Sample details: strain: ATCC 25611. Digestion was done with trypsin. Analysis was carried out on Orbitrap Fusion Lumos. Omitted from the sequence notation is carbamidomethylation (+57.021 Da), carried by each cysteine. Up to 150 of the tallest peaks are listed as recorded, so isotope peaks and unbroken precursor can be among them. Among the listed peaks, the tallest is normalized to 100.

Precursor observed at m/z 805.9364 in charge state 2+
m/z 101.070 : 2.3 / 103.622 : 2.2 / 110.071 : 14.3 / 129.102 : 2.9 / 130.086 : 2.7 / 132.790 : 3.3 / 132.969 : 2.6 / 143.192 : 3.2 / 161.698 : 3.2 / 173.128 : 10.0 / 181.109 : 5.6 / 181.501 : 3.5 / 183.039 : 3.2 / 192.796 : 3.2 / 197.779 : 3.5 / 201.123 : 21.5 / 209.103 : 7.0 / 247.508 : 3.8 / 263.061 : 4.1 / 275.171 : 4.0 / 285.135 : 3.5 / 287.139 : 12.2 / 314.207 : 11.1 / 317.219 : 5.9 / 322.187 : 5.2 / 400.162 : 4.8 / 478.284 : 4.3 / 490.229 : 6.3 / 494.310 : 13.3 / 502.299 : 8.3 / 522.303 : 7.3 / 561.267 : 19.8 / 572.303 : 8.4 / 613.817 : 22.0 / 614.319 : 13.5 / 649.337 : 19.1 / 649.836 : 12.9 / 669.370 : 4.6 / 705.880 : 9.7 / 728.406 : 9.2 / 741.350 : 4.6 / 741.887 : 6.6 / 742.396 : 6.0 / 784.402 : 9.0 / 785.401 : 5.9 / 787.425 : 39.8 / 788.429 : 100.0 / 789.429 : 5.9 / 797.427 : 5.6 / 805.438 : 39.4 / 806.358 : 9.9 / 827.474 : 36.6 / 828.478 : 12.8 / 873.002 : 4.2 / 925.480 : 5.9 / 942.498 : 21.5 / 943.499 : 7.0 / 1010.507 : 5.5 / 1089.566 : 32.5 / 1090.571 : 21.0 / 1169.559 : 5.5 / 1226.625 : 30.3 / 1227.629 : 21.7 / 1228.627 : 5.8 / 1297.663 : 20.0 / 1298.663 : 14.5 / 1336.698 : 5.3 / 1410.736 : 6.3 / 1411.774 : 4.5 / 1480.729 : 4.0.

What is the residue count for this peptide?
Residues: 14.

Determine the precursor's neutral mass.
Multiplying (m/z − 1.00728) by 2 gives a neutral mass of 1609.858 Da.

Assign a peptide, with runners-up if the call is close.
SLIAHFDVRPAEQK
Probability correct: 99%
Could also be: none found

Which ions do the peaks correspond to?
275.171 y2+; 572.303 y5+; 728.406 y6+; 827.474 y7+; 942.498 y8+; 1089.566 y9+; 1226.625 y10+; 613.817 y10++; 1297.663 y11+; 649.337 y11++; 1410.736 y12+; 705.880 y12++; 201.123 b2+; 314.207 b3+; 522.303 b5+; 669.370 b6+; 784.402 b7+; 1336.698 b12+; 129.102 y1-H2O+; 130.086 y1-NH3+; 925.480 y8-NH3+; 173.128 a2+; 494.310 a5+; 797.427 precursor-NH3++; 181.109 AH-CO internal; 209.103 AH internal; 285.135 HF internal; 322.187 IAH internal; 400.162 HFD internal; 101.070 imm Q; 110.071 imm H; 614.319 y10++ iso1; 649.836 y11++ iso1; 785.401 b7+ iso1; 828.478 y7+ iso1; 943.499 y8+ iso1; 1090.571 y9+ iso1; 1227.629 y10+ iso1; 1228.627 y10+ iso2; 1298.663 y11+ iso1

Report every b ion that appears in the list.
b2, b3, b5, b6, b7 and b12.

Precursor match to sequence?
From the calculated m/z, 805.9361, an error of +0.4 ppm follows.